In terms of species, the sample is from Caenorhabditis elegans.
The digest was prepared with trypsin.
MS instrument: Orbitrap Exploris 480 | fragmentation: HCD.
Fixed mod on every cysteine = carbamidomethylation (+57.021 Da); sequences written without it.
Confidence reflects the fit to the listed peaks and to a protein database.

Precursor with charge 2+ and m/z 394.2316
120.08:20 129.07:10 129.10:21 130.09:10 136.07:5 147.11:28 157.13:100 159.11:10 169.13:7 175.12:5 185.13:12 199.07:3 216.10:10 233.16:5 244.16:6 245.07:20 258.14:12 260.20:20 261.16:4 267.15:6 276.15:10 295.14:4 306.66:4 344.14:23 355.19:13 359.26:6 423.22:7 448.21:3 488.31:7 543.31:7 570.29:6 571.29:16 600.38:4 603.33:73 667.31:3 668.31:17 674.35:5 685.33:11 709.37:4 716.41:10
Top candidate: AIDEVLK
Chance of being right: 0.90
Next best: ALDEVLK 0.10
Leucine and isoleucine cannot be told apart here.
Modifications: none; Chemical formula: C35H62N8O12; Neutral mass: 786.449 Da; Order not shown by the fragments: none
Interpreted peaks under the best match:
129.10 → y_1-H2O+
130.09 → y_1-NH3+
147.11 → y_1+
157.13 → a_2+
185.13 → b_2+
245.07 → internal DE
260.20 → y_2+
344.14 → internal DEV
359.26 → y_3+
488.31 → y_4+
603.33 → y_5+
716.41 → y_6+